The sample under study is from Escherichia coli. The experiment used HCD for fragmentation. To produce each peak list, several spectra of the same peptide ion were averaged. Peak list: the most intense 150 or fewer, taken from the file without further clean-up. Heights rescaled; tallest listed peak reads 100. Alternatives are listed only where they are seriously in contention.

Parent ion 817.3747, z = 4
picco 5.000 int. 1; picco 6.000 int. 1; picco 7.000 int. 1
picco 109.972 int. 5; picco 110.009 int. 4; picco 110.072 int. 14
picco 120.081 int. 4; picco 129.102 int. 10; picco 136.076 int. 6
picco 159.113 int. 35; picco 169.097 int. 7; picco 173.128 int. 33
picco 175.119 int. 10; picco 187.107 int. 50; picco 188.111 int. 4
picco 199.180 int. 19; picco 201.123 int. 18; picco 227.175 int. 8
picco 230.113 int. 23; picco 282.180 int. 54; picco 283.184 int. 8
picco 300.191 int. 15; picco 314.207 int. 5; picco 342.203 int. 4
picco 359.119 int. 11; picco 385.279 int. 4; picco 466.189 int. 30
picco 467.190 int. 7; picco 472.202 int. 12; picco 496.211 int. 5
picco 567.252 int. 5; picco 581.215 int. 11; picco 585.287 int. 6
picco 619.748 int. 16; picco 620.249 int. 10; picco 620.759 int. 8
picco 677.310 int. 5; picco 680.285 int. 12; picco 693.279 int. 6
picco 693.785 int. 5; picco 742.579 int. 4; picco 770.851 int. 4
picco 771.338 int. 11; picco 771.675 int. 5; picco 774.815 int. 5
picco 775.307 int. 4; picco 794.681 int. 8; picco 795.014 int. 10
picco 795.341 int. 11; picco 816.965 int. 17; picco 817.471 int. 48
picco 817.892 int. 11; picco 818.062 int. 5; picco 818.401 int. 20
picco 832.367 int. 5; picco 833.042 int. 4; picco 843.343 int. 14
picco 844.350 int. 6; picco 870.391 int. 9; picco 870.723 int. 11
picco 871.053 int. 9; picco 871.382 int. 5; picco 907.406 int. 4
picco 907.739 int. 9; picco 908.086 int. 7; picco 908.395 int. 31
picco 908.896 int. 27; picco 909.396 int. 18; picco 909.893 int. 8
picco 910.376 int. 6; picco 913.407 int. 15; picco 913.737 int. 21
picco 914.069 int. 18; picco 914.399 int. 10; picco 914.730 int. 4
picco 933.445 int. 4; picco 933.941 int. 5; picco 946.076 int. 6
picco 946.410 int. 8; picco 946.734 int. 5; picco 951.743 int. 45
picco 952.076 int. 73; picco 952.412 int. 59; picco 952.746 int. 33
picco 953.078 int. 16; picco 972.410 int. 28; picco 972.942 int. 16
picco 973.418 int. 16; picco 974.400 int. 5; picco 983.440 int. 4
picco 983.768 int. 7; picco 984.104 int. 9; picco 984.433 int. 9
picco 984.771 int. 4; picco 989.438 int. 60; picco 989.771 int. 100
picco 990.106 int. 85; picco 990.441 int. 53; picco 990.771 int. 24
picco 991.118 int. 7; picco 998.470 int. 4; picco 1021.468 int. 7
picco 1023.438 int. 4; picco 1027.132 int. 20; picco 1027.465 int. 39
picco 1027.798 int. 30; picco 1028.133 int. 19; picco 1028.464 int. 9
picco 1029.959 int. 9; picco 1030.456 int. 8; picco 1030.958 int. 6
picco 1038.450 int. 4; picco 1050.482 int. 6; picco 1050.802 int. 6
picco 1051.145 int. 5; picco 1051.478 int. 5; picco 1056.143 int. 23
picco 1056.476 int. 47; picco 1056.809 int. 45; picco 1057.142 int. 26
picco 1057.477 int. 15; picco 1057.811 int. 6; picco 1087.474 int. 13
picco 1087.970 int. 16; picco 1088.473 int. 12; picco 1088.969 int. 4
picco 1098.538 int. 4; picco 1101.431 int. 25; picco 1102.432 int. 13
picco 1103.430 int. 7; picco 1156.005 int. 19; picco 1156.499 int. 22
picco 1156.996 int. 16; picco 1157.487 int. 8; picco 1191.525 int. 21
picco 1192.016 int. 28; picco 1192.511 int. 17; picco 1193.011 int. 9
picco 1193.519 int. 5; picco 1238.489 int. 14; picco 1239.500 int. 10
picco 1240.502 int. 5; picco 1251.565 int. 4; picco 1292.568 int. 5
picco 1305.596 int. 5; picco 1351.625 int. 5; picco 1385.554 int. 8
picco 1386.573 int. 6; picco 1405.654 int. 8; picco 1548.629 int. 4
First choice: VSILDEN(deam)IAHDDKPGLYFHEEYVDMC(cam)R
Certainty: very high
Close rivals: none close
Molecular formula: C143H212N36O48S2; Matched intensity: 38%; Protein: Threonine--tRNA ligase (thrS, P0A8M3); Organism: Escherichia coli
What each peak is: y1 175.119, y3 466.189, y4 581.215, y5 680.285, y6 843.343, y8 1101.431, y9 1238.489, y9²⁺ 619.748, y10 1385.554, y10²⁺ 693.279, y11 1548.629, y11²⁺ 774.815, y14²⁺ 908.395, y16²⁺ 1029.959, y17²⁺ 1087.474, y18²⁺ 1156.005, y19²⁺ 1191.525, y19³⁺ 794.681, y20³⁺ 832.367, y24⁴⁺ 742.579, y25⁴⁺ 770.851, b2 187.107, b3 300.191, b2-H2O 169.097, b3-H2O 282.180, a2 159.113, SI-CO internal 173.128, IL-CO internal 199.180, SI internal 201.123, IL internal 227.175, SIL internal 314.207, ILD internal 342.203, HDDK internal 496.211, imm H 110.072, imm F 120.081, imm Y 136.076, b2 13C 188.111, b3-H2O 13C 283.184, y3 13C 467.190, y9²⁺ 13C 620.249, y9²⁺ 13C2 620.759, y10²⁺ 13C 693.785, y11²⁺ 13C 775.307, y19³⁺ 13C 795.014, y19³⁺ 13C2 795.341, y6 13C 844.350, y14²⁺ 13C 908.896, y14²⁺ 13C2 909.396, y14²⁺ 13C3 909.893, y16²⁺ 13C 1030.456, y16²⁺ 13C2 1030.958, y17²⁺ 13C 1087.970, y17²⁺ 13C2 1088.473, y17²⁺ 13C3 1088.969, y8 13C 1102.432, y8 13C2 1103.430, y18²⁺ 13C 1156.499, y18²⁺ 13C2 1156.996, y18²⁺ 13C3 1157.487, y19²⁺ 13C 1192.016, y19²⁺ 13C2 1192.511, y19²⁺ 13C3 1193.011, y9 13C 1239.500, y9 13C2 1240.502, y10 13C 1386.573